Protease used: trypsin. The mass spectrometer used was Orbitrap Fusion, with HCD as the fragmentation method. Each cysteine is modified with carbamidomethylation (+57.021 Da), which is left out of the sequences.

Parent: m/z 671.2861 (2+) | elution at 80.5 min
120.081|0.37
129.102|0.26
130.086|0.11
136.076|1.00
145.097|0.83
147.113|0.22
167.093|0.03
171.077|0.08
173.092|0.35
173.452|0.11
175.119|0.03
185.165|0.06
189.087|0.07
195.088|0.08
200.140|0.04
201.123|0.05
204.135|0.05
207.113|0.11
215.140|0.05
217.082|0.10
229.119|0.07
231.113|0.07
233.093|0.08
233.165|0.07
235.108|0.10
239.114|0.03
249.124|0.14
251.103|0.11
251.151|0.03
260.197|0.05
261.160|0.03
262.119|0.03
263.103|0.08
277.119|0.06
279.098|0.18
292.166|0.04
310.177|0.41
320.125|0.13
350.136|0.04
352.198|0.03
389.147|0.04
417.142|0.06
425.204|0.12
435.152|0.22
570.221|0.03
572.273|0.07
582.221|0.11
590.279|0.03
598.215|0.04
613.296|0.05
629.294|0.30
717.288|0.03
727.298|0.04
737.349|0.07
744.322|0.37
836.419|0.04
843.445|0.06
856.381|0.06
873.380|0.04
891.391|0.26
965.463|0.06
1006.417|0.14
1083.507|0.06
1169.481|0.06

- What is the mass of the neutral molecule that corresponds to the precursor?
  Neutral mass: 1340.558 Da; formula: (m/z − 1.00728) × 2.

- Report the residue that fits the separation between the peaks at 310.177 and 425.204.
  Spacing 115.027 -> aspartate (D), residue mass 115.027.

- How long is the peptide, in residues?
  11 residues.

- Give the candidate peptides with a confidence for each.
  TAYDFN[Deamidated]GFDYK (99%)

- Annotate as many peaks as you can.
  - y1 +K, 147.113
- y2 +Y, 310.177
- y3 +D, 425.204
- y4 +F, 572.273
- y5 +G, 629.294
- y6 +N[Deamidated], 744.322
- y7 +F, 891.391
- y8 +D, 1006.417
- y9 +Y, 1169.481
- b2 +TA, 173.092
- y1-H2O, 129.102
- y1-NH3, 130.086
- y2-H2O, 292.166
- y6-NH3, 727.298
- y7-H2O, 873.380
- a2, 145.097
- int AY-CO, 207.113
- int AY, 235.108
- int YD-CO, 251.103
- int DF, 263.103
- int YD, 279.098
- int FN[Deamidated]G, 320.125
- int AYD, 350.136
- int DFN[Deamidated]G, 435.152
- imm(F), 120.081
- imm(Y), 136.076

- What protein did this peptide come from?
  Uncharacterized protein (HMPREF0397_0701, D5RBW6), residues 554 to 564.

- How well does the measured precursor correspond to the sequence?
  The calculated value is m/z 671.2853, and the resulting error is +1.2 ppm.